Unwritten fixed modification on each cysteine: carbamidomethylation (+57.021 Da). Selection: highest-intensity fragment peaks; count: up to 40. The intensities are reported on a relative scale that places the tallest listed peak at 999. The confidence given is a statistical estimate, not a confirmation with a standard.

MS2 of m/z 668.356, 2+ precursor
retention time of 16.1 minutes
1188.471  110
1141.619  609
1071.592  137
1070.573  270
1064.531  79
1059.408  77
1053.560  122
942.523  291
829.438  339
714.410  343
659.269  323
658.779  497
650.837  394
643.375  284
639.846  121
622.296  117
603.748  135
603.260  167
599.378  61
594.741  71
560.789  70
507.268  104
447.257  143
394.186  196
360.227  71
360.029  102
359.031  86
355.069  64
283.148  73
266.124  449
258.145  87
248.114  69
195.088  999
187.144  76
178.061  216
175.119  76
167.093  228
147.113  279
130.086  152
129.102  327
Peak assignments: 195.088 b2 | 1141.619 y12 | 266.124 b3 | 714.410 y8 | 829.438 y9 | 129.102 y1-H2O | 942.523 y10 | 643.375 y7 | 147.113 y1 | 1070.573 y11 | 167.093 a2 | 394.186 b4 | 130.086 y1-NH3 | 447.257 y5 | 1053.560 y11-NH3 | 639.846 y13++ | 622.296 b6 | 507.268 b5 | 360.227 y4 | 248.114 b3-H2O
Peptide candidates:
  GHAQLDAPVSGGVK, secure, 99%
Modifications: none
Theoretical neutral mass: 1334.6943 Da
Explained intensity: 66%
Cleavages seen: 10 of 13

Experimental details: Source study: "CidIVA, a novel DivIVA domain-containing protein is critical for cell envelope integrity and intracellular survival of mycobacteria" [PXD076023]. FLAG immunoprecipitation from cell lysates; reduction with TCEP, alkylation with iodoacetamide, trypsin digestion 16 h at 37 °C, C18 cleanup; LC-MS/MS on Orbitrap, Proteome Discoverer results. Experimental condition: organism: Mycobacterium smegmatis; material: cell lysate immunoprecipitate; treatment: anti-FLAG pull-down; time: 12 h growth. Proteolysis was carried out with trypsin. How were the spectra acquired? On orbitrap, using HCD.